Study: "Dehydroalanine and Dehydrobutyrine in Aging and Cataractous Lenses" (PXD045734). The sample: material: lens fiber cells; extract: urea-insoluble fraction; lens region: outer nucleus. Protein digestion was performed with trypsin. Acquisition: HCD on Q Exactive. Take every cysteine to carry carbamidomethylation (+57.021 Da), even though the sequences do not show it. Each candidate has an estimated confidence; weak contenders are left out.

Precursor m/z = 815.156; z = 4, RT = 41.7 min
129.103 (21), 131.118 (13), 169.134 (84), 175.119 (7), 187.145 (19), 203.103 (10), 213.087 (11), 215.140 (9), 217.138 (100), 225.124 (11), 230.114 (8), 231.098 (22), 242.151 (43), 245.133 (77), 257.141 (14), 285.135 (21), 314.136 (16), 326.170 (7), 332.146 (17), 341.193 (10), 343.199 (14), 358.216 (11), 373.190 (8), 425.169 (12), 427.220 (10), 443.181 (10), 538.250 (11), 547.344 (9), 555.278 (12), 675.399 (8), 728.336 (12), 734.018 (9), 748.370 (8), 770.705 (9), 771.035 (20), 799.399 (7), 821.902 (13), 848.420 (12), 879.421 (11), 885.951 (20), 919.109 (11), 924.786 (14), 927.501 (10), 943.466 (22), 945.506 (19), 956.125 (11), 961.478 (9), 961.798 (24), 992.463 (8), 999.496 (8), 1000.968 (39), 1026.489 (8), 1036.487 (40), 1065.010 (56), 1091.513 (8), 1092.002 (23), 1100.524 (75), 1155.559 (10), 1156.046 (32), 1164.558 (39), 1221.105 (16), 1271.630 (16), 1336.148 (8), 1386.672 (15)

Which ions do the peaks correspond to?
547.344 y4 | 675.399 y5 +Q | 748.370 y11^2 | 885.951 y13^2 +FK | 943.466 y14^2 +D | 1000.968 y15^2 +D | 1036.487 y16^2 +A | 1065.010 y17^2 +G | 1100.524 y18^2 +A | 734.018 y18^3 | 1164.558 y19^2 +Q | 1221.105 y20^2 +I | 1271.630 y21^2 +T | 1336.148 y22^2 +E | 1386.672 y23^2 +T | 924.786 y23^3 | 245.133 b2 +LM | 358.216 b3 +L | 129.103 y1-H2O | 992.463 y15-NH3^2 | 1091.513 y18-H2O^2 | 1092.002 y18-NH3^2 | 1155.559 y19-H2O^2 | 1156.046 y19-NH3^2 | 799.399 b7-H2O | 217.138 a2 | 187.145 int. TI-CO | 203.103 int. TE-CO | 213.087 int. TE-H2O | 215.140 int. TI | 230.114 int. QT | 231.098 int. TE | 242.151 int. LQ | 314.136 int. TET-H2O | 332.146 int. TET | 343.199 int. LQT | 373.190 int. MLQ

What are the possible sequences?
LMLQTETIQAGADDFKERYENEQPFRK - confident, 99%

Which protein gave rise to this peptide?
Phakinin (BFSP2, Q13515), residues 174 to 200.

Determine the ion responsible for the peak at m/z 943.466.
Peak m/z 943.466 -> y14^2: the last 14 residues (DFKERYENEQPFRK), charge 2+.